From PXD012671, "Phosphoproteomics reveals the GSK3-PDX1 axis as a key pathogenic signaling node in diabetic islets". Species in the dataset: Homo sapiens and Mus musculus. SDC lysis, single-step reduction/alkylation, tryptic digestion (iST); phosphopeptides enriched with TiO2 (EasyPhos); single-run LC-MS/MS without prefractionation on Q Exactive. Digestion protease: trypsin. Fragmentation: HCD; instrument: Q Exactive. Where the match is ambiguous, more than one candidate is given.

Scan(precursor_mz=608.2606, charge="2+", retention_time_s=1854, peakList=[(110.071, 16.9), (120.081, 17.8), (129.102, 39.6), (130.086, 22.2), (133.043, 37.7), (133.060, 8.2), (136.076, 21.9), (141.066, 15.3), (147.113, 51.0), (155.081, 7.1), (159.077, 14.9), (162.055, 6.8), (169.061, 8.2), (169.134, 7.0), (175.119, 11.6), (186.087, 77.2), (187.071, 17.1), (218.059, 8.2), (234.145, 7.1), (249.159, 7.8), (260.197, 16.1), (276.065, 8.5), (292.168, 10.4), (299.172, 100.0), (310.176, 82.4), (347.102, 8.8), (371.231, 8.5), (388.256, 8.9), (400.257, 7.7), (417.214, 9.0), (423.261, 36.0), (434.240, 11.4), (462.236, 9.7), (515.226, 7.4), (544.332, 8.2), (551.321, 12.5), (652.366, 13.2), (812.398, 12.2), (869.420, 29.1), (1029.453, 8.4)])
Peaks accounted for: 147.11: y1+ +K | 260.20: y2+ +L | 388.26: y3+ +Q | 551.32: y4+ +Y | 652.37: y5+ +T | 812.40: y6+ +C[Carbamidomethyl] | 869.42: y7+ +G | 1029.45: y8+ +C[Carbamidomethyl] | 515.23: y8++ | 187.07: b2+ +AD | 347.10: b3+ +C[Carbamidomethyl] | 129.10: y1-H2O+ | 130.09: y1-NH3+ | 371.23: y3-NH3+ | 169.06: b2-H2O+ | 159.08: a2+ | 133.04: imm. C(cam) | 136.08: imm. Y
Peptide matches:
1. ADC[Carbamidomethyl]GC[Carbamidomethyl]TYQLK (0.99)
Modifications: carbamidomethylation on C3 and carbamidomethylation on C5; Elemental formula: C49H78N14O18S2; Precursor mass error: +0.5 ppm; Matched intensity: 42%; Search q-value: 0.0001; Precursor neutral mass: 1214.507 Da; Order taken from the database: A1-D2